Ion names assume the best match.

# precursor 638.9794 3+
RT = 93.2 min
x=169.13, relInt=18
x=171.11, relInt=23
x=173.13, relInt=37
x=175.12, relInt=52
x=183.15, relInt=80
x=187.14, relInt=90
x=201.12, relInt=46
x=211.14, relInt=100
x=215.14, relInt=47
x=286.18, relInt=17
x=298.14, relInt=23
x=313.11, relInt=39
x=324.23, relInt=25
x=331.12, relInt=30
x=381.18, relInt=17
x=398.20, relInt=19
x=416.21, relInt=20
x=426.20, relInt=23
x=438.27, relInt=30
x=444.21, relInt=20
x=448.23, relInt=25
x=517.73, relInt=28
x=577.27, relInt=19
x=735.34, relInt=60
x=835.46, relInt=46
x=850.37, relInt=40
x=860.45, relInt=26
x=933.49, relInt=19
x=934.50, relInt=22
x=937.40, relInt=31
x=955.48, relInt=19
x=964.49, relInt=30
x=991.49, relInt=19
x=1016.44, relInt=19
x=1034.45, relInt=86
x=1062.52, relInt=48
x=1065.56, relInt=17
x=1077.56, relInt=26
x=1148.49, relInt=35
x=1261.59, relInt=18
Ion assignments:
| m/z | ion |
|---|---|
| 175.12 | y1 |
| 448.23 | y3 |
| 577.27 | y4 |
| 735.34 | y6 |
| 850.37 | y7 |
| 937.40 | y8 |
| 1034.45 | y9 |
| 517.73 | y9^2+ |
| 1148.49 | y10 |
| 1261.59 | y11 |
| 331.12 | b4 |
| 444.21 | b5 |
| 1065.56 | b11 |
| 1016.44 | y9-H2O |
| 313.11 | b4-H2O |
| 426.20 | b5-H2O |
| 416.21 | a5 |
| 324.23 | internal LPL |
| 438.27 | internal PLIN |
First choice: GGDTLPLINPSDGTEIC(+57.02)R - 99%
Theoretical neutral mass: 1913.9153 Da
Error: +0.6 ppm
Backbone bonds with an ion: 11 of 17
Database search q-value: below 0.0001
Protein: Aldehyde dehydrogenase family protein (SPO0097, Q5LWQ0)
Order not fixed by the main ion series: G1-T4, P6-L7, G13-T14, I16-C17

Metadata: The study covers Alteromonas macleodii and Ruegeria pomeroyi DSS-3. Sample details: strain: DSS-3; material: cells; medium: glucose + acetate. Protein cleavage by trypsin. For these measurements the instrument was Orbitrap Fusion.